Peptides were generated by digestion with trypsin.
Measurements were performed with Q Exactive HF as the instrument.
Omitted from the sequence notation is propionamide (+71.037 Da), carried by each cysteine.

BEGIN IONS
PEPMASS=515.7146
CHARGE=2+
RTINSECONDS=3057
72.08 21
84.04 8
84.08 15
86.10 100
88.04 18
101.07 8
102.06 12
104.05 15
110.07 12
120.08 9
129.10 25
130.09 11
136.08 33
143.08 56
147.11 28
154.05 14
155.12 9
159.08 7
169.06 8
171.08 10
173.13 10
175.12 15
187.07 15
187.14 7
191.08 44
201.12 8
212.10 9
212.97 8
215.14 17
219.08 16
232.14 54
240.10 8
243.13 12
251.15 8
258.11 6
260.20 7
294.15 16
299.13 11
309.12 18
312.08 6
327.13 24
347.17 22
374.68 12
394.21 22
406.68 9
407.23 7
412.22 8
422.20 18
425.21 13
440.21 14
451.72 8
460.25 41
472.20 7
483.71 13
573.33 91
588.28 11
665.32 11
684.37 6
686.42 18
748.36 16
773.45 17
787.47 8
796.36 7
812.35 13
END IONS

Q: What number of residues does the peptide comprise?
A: It contains 8 residues.

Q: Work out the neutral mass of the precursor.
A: With 1.00728 as the proton mass, (m/z − 1.00728) × 2 = 1029.415 Da.

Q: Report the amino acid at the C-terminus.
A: Lysine, written K.

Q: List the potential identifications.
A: SMM[Oxidation]EEIM[Oxidation]K
P(correct): 99%
Could also be: none

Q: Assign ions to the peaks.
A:
86.10  Imm-L/I
191.08  a(2)
147.11  y(1)
129.10  y(1)-H2O
748.36  y(6)-CH4SO
219.08  b(2)
294.15  y(2)
104.05  Imm-M
84.08  Imm-K-NH3
483.71  precursor-CH4SO++
812.35  y(6)
102.06  Imm-E
374.68  y(6)-CH4SO++
665.32  y(5)
130.09  y(1)-NH3
406.68  y(6)++
84.04  Imm-E-H2O
407.23  y(3)
472.20  y(7)++
Probably co-isolated: EGASILLDGR (2+), giving y(1) 175.12, b(2) 187.07, y(2) 232.14, b(3) 258.11, y(3) 347.17, y(4) 460.25, y(5) 573.33, y(6) 686.42, y(7) 773.45